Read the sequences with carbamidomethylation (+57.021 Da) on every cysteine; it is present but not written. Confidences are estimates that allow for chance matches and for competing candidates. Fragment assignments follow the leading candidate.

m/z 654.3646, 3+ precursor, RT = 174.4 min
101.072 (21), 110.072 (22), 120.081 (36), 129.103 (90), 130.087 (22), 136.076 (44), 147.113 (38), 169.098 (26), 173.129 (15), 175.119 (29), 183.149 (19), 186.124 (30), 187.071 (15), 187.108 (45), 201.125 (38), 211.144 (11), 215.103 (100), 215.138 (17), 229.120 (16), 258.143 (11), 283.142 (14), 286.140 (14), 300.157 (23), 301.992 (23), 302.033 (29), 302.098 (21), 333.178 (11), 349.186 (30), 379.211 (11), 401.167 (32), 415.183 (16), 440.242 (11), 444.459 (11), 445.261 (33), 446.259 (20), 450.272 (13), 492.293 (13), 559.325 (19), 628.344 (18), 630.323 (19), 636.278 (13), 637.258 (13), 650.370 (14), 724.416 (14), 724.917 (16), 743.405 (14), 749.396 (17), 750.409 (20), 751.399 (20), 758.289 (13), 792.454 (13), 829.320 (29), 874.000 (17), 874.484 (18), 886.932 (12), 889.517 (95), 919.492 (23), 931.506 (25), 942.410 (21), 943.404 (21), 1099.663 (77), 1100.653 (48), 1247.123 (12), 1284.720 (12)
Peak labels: y1 +K (147.113), y3 +W[Trp->Kynurenin]I (450.272), y6 +TIQ (792.454), y7 +P (889.517), y7^2 (445.261), y9 +PI (1099.663), y12^2 +YGK (724.416), y15^2 +ADI (874.000), y16^2 +D (931.506), b2 +VD (215.103), b3 +A (286.140), b4 +D (401.167), y1-H2O (129.103), y1-NH3 (130.087), a2 (187.108), a3 (258.143), int(ADI) (300.157), int(DAD) (302.098), int(YGK) (349.186), int(DADI) (415.183), int(PTIQW[Trp->Kynurenin]) (630.323), int(PTIQW[Trp->Kynurenin]I) (743.405), immonium Q (101.072), immonium Y (136.076), y12^2 M+1 (724.917)
Candidates, best first: {"VDADIYGKPIPTIQW[Trp->Kynurenin]IK": "highly likely"}
Mods: oxidation to kynurenine on W15; Chemical formula: C92H145N21O26; Calculated monoisotopic mass: 1960.0670 Da; Matched intensity: 53%; Bond coverage: 10 of 16; Source protein: Titin (TTN, Q8WZ42); Protein's organism: Homo sapiens; Residues whose order the peaks leave open: Y6-K8, P9-I10, T12-Q14, W15-I16

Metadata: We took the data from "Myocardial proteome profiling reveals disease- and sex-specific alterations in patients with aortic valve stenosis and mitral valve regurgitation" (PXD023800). The sample was prepared from Homo sapiens. Recorded for this sample: run type: pooled QC; method: Q Exactive HF-X, label-free data-dependent acquisition, unfractionated. Enzyme: trypsin. MS/MS fragmentation: HCD.